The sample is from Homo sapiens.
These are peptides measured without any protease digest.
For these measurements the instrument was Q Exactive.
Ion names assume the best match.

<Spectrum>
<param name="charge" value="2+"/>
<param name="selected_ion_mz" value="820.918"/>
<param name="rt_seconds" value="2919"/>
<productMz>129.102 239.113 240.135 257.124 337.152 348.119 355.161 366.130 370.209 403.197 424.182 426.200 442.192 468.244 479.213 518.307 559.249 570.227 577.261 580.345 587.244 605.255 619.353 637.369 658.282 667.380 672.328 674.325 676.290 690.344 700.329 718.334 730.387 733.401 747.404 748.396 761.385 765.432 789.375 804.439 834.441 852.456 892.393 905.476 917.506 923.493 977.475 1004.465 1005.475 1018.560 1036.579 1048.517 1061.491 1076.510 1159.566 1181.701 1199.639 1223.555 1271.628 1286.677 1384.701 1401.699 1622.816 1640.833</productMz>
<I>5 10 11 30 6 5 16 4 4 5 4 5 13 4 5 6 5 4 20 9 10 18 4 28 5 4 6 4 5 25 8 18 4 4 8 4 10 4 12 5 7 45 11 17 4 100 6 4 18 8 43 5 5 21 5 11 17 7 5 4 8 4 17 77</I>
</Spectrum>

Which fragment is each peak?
[(923.49, "y9"), (1640.83, "p"), (852.46, "y8"), (1036.58, "y10"), (257.12, "y2"), (637.37, "y6"), (690.34, "a6"), (577.26, "a5"), (605.26, "b5"), (718.33, "b6"), (905.48, "y9-H2O"), (1199.64, "y11"), (355.16, "b3"), (442.19, "b4"), (789.38, "b7"), (240.14, "b2"), (239.11, "y2-H2O"), (587.24, "b5-H2O"), (761.39, "b14²⁺"), (580.35, "y5"), (747.40, "y7-H2O"), (700.33, "b6-H2O"), (1384.70, "b13"), (1018.56, "y10-H2O"), (834.44, "y8-H2O"), (337.15, "b3-H2O"), (348.12, "internal DSY-H2O"), (1061.49, "b10"), (479.21, "internal DSYI"), (1271.63, "b12"), (748.40, "y7-NH3"), (765.43, "y7"), (370.21, "y3"), (424.18, "b4-H2O"), (619.35, "y6-H2O"), (1004.47, "b9"), (366.13, "internal DSY"), (1401.70, "y13"), (1286.68, "y12")]

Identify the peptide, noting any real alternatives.
* [-17.0265]-QKDSYIASQGPLLHT - confident, 99%

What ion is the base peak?
m/z 923.493 corresponds to y9, i.e. the last 9 residues (ASQGPLLHT), charge 1+.

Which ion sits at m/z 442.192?
mz=442.192; ion=b4; description=the first 4 residues (QKDS), charge 1+